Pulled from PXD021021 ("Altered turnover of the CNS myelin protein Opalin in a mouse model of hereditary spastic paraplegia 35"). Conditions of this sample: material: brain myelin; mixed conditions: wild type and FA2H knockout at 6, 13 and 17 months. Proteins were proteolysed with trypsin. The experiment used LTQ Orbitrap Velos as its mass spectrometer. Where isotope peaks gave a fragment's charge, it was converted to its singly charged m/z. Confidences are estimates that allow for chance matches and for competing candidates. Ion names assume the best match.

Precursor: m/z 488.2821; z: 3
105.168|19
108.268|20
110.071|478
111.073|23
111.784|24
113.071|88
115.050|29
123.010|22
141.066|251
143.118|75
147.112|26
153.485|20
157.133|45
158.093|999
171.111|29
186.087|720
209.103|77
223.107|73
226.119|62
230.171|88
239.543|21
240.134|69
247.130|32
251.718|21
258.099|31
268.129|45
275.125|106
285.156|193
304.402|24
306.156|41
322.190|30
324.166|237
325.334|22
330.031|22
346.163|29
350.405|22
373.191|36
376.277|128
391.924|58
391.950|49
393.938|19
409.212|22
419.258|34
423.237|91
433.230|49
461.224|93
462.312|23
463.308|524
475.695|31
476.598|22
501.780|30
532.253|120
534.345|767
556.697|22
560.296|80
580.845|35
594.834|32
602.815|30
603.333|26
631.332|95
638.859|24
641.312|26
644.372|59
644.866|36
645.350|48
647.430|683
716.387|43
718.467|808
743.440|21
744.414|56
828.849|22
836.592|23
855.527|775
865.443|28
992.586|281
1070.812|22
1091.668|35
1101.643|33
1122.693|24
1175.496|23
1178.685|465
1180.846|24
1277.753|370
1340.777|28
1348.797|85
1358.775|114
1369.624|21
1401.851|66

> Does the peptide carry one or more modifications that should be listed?
Yes. Modification list: a TMT 6/10/11-plex tag on K12.

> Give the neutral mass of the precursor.
Using (m/z − 1.00728) × 3, the mass is 1461.824 Da.

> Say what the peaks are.
376.277: y1 +K[+229.1629]; 463.308: y2 +S; 534.345: y3 +A; 647.430: y4 +L; 718.467: y5 +A; 855.527: y6 +H; 992.586: y7 +H; 1178.685: y9 +SV; 1277.753: y10 +V; 1348.797: y11 +A; 186.087: b2 +NA; 285.156: b3 +V; 373.191: b7^2; 419.258: y6-H2O^2; 580.845: y9-H2O^2; 268.129: b3-NH3; 158.093: a2; 209.103: internal HA; 247.130: internal HH-CO; 275.125: internal HH; 306.156: internal SVH-H2O; 322.190: internal HAL; 324.166: internal SVH; 346.163: internal HHA; 423.237: internal VSVH; 461.224: internal SVHH; 110.071: imm H; 230.171: cleaved tag; 111.073: imm H isotope

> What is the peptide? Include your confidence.
* NAVSVHHALASK[+229.1629]	0.99

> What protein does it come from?
PH and SEC7 domain-containing protein 3 (Psd3, Q2PFD7), residues 833 to 844.

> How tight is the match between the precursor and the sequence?
Referenced to the computed m/z of 488.2824, the error is -0.7 ppm.

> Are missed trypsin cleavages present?
The peptide contains none.

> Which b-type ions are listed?
b2, b3 and b7.